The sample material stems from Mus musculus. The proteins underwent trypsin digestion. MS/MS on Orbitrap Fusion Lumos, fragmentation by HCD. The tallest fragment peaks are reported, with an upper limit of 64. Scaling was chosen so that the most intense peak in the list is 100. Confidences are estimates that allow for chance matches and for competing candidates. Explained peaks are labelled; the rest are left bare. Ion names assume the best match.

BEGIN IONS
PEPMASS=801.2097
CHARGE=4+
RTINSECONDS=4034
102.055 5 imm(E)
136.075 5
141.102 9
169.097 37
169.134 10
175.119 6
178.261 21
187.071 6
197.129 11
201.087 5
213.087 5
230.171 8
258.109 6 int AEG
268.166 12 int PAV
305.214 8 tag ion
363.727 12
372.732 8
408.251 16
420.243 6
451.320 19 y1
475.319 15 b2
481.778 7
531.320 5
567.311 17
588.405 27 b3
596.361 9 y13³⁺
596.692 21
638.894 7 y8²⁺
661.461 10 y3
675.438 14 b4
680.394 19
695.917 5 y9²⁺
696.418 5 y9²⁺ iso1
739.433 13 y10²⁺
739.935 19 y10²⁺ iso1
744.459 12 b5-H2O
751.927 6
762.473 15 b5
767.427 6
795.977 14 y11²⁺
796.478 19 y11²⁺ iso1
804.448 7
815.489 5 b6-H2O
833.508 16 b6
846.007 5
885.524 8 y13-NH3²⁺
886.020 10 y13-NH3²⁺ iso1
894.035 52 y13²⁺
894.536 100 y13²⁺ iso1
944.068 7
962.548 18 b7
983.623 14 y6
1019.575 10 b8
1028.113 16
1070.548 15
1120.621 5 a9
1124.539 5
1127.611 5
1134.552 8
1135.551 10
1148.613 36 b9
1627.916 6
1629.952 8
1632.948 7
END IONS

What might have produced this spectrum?
[TMTpro]-GLLSSAEGEPAVPVLSNHRPPQPLK[TMTpro]
Confidence in the match: 0.99

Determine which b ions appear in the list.
b2, b3, b4, b5, b6, b7, b8 and b9.

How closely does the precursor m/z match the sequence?
The error is -2.2 ppm, given a calculated m/z of 801.2114.

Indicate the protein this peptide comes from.
Carbonic anhydrase 1 (Ca1, P13634), residues 229 to 253.

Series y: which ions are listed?
y1, y3, y6, y8, y9, y10, y11 and y13.